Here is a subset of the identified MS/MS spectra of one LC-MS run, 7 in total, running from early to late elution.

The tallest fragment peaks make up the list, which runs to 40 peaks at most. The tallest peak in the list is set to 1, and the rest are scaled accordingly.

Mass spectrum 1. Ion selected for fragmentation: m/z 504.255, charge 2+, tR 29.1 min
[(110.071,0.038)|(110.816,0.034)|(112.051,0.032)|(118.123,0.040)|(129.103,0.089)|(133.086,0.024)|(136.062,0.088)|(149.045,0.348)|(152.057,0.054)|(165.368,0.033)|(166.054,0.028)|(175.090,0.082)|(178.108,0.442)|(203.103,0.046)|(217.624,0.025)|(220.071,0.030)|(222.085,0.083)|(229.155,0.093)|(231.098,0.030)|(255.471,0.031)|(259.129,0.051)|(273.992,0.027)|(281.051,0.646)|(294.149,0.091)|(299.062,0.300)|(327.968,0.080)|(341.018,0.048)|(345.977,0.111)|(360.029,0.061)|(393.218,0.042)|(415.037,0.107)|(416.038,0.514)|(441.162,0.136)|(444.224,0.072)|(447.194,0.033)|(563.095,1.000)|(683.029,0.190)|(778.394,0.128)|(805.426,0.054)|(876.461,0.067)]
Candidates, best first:
  MANGQLVKM[Oxidation] | 0.90
Molecular formula: C41H74N12O13S2 | Stretches of unproven order: N3-L6
Fragment annotation:
166.054  y1
175.090  a2
294.149  y2
393.218  y3
805.426  y7
876.461  y8

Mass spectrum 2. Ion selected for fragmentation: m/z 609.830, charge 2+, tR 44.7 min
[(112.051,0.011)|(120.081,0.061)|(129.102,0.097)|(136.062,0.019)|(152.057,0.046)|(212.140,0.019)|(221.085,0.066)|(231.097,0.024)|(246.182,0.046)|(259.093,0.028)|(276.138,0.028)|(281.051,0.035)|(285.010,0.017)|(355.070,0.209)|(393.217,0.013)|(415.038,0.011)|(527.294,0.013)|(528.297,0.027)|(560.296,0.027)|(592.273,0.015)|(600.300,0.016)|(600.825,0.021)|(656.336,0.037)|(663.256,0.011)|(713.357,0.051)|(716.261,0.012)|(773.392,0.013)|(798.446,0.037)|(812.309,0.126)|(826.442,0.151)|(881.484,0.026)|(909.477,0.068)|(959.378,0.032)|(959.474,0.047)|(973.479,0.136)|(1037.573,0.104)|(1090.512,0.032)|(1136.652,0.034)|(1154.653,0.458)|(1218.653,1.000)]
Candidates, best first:
  RLGEAEGLM[Oxidation]KV | 0.90
Molecular formula: C51H91N15O17S | Stretches of unproven order: R1-A5, K10-V11
Fragment annotation:
246.182  y2
393.217  y3
527.294  b5
600.825  precursor-18(2+)
656.336  b6
713.357  b7
798.446  a8
826.442  b8
909.477  b9-64
973.479  b9
1037.573  b10-64
1218.653  precursor

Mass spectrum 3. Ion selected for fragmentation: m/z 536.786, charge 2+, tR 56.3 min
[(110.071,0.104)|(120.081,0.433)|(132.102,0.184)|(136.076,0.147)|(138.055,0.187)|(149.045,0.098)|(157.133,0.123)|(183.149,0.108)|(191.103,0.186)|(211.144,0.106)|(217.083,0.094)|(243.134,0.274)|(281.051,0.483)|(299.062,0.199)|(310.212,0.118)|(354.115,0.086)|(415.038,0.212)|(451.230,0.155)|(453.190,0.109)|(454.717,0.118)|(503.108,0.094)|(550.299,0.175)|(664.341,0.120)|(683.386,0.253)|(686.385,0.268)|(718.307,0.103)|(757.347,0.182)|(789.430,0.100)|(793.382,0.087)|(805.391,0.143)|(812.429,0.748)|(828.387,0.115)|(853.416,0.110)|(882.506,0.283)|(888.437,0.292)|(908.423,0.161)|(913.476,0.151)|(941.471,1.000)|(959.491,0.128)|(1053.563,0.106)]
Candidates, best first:
  LAIRNDEEL | 0.99
Molecular formula: C45H77N13O17 | Stretches of unproven order: I3-D6
Fragment annotation:
132.102  y1
157.133  a2
243.134  y2-18
683.386  b6
757.347  y6-18
812.429  b7
888.437  y7
913.476  a8
941.471  b8
959.491  y8
Probably mixed in: HEIAVNENF/2 at m/z 536.76, with b4 451.230, b5 550.299, b6 664.341, b7 793.382

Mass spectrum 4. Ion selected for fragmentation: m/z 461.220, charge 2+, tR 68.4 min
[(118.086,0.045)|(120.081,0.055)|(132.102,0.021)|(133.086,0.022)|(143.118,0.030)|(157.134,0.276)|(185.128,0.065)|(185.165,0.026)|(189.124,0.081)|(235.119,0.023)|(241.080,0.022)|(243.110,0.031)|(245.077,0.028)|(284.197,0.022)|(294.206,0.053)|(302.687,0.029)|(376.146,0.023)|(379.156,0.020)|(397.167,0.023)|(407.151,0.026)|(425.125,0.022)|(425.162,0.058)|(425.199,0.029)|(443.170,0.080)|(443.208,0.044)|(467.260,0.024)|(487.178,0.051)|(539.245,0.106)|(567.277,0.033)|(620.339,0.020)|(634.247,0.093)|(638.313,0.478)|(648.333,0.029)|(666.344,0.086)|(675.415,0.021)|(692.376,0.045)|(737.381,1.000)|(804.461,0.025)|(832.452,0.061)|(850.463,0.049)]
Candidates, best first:
  DENQFVAV | 0.90
Molecular formula: C40H60N10O15 | Stretches of unproven order: D1-E2, N3-Q4
Fragment annotation:
118.086  y1
120.081  Imm-F
189.124  y2
245.077  b2
487.178  b4
634.247  b5

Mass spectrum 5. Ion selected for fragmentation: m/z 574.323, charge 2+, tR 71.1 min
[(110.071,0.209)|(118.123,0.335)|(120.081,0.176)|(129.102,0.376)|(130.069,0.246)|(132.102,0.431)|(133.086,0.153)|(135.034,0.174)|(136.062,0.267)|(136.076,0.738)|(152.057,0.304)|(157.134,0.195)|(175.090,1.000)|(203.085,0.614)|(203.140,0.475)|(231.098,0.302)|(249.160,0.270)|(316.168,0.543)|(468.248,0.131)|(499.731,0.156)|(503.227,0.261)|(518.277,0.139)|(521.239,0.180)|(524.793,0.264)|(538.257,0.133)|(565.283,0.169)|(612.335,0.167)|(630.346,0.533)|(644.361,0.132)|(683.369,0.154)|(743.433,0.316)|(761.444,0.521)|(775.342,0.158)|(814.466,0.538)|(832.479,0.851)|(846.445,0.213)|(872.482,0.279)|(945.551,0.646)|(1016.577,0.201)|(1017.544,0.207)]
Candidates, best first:
  MALATKTEVAL | 0.99
Molecular formula: C50H90N12O16S | Stretches of unproven order: M1-A2, T5-E8
Fragment annotation:
132.102  y1
175.090  a2
203.085  b2
203.140  y2
231.098  internal TE
316.168  b3
743.433  y7-18
761.444  y7
814.466  y8-18
832.479  y8
846.445  b8
945.551  y9

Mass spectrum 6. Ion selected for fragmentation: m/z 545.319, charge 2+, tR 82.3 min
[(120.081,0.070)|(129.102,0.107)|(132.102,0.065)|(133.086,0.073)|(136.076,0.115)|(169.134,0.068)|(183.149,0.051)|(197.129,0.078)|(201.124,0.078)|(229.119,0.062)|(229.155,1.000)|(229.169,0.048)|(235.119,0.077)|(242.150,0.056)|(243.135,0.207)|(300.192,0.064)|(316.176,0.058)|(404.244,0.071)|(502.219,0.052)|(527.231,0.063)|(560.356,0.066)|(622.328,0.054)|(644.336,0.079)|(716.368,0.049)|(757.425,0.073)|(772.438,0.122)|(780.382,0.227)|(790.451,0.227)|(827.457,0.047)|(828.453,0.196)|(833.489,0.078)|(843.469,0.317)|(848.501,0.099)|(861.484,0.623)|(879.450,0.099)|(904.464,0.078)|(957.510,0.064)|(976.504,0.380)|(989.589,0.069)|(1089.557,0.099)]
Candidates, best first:
  HPVLLTEAPL | 0.99
Molecular formula: C51H84N12O14 | Stretches of unproven order: H1-P2, V3-L5, T6-E7
Fragment annotation:
132.102  y1
169.134  internal PV-28
197.129  internal PV
229.155  y2
235.119  b2
300.192  y3
316.176  b3-18
560.356  b5
772.438  b7-18
790.451  b7
833.489  a8
843.469  b8-18
861.484  b8

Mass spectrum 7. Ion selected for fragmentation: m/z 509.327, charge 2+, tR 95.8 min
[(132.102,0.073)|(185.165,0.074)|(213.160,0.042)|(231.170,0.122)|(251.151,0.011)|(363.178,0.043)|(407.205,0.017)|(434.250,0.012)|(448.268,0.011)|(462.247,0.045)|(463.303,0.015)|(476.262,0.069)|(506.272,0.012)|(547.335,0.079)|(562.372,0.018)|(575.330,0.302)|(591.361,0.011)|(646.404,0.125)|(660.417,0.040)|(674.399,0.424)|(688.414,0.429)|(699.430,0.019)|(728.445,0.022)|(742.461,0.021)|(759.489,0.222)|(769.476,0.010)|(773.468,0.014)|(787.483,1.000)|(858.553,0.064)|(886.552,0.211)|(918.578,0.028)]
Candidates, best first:
  VPQHLVLVL | 0.99
Molecular formula: C49H84N12O11 | Stretches of unproven order: P2-H4
Fragment annotation:
132.102  y1
213.160  y2-18
231.170  y2
251.151  internal HL
363.178  internal PQH
434.250  a4
462.247  b4
463.303  internal HLVL
476.262  internal PQHL
547.335  a5
575.330  b5
646.404  a6
674.399  b6
688.414  internal PQHLVL
759.489  a7
769.476  b7-18
787.483  b7
858.553  a8
886.552  b8
918.578  y8

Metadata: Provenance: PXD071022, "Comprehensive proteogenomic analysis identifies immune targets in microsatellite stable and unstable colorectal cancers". Origin (species): Homo sapiens. Sample conditions: material: primary tumor tissue (rectum); clinical group: rectum adenocarcinoma; extract: HLA class I peptides (W6/32 immunoprecipitation). Prep note: protease digestion skipped. Instrument = Orbitrap Ascend.